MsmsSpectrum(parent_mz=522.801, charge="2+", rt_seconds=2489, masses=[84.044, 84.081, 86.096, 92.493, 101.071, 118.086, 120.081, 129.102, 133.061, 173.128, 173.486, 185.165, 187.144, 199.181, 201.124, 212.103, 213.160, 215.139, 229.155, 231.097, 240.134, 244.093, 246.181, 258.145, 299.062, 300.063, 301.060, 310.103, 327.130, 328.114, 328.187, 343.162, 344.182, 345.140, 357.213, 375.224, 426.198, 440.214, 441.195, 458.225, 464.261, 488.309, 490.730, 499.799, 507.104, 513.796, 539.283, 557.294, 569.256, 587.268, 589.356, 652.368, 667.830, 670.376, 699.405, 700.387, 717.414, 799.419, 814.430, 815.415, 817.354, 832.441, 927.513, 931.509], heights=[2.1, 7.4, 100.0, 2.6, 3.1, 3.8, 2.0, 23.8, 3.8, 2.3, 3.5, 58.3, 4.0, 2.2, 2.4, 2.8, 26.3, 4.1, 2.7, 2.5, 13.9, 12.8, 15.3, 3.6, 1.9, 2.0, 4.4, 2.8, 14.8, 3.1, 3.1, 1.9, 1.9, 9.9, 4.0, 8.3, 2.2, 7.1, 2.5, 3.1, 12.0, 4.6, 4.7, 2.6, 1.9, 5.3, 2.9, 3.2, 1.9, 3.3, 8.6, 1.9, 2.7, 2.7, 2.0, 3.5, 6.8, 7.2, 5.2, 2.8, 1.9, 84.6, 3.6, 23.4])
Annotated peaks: y(1) = 118.086 | y(2) = 246.181 | y(3) = 375.224 | y(4) = 488.309 | y(5) = 589.356 | y(6) = 717.414 | y(7) = 832.441 | y(8) = 931.509 | b(2) = 213.160 | b(3) = 328.187 | b(5) = 557.294 | b(6) = 670.376 | b(7) = 799.419 | b(8) = 927.513 | b(8)^2 = 464.261 | y(2)-NH3 = 229.155 | y(3)-H2O = 357.213 | y(6)-H2O = 699.405 | y(6)-NH3 = 700.387 | y(7)-H2O = 814.430 | y(7)-NH3 = 815.415 | b(5)-H2O = 539.283 | b(6)-H2O = 652.368 | a(2) = 185.165 | prec-H2O^2 = 513.796 | int(TI-CO) = 187.144 | int(TI) = 215.139 | int(EK-H2O) = 240.134 | int(DQ) = 244.093 | int(EK) = 258.145 | int(DQT-H2O) = 327.130 | int(VDQ) = 343.162 | int(TIE) = 344.182 | int(DQT) = 345.140 | int(DQTI) = 458.225 | imm. E-H2O = 84.044 | imm. K-NH3 = 84.081 | imm. L/I = 86.096 | imm. Q = 101.071
Ranked matches:
1. LVDQTIEKV, probability 0.75
2. IVDQTIEKV, probability 0.20
Neutral mass: 1043.587 Da

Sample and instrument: The analysed material came from Homo sapiens. The sample: run type: fraction series; strain: SK-N-MC expressing HLA-A*02:01; material: cells; health: Ewing sarcoma; treatment: interferon gamma; dose: 100 IU/mL; time: 24 h; extract: HLA class I peptides (bb7.2 immunoprecipitation); fraction: 3. The peptides under study were measured in the absence of a protease digestion step. The peptide ions were fragmented by HCD; the mass spectrometer was Orbitrap Fusion.